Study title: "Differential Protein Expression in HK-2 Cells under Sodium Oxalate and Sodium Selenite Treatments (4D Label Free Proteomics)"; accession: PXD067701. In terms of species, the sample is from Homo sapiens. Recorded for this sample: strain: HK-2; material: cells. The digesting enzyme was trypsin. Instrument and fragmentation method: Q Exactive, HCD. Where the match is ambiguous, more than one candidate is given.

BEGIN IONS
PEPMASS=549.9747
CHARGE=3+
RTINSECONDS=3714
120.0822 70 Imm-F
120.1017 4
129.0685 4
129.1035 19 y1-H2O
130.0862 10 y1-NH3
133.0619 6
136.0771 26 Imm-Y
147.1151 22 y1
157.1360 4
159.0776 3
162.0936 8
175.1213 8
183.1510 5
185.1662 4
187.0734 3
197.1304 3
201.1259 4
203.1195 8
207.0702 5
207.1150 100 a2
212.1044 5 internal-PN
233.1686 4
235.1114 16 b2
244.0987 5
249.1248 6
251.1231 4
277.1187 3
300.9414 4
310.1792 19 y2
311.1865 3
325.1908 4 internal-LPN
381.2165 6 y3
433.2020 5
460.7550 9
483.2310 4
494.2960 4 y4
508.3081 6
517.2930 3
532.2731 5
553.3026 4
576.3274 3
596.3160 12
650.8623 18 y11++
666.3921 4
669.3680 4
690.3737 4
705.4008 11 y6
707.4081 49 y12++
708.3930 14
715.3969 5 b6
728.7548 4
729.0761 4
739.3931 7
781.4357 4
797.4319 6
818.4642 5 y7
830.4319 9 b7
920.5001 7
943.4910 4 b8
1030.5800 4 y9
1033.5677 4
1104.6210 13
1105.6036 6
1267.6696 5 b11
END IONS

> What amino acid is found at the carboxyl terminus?
K = lysine.

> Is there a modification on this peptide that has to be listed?
No modification to report.

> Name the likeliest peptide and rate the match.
{"SFLNRPDLPNLAYK": "99%"}

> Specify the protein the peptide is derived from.
Palmitoyl-protein thioesterase ABHD10, mitochondrial (ABHD10, Q9NUJ1), residues 56 to 69.

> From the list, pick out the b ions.
b2, b6, b7, b8 and b11.

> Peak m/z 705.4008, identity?
The peak at m/z 705.4008 is the ion y6, which here means the last 6 residues (PNLAYK), charge 1+.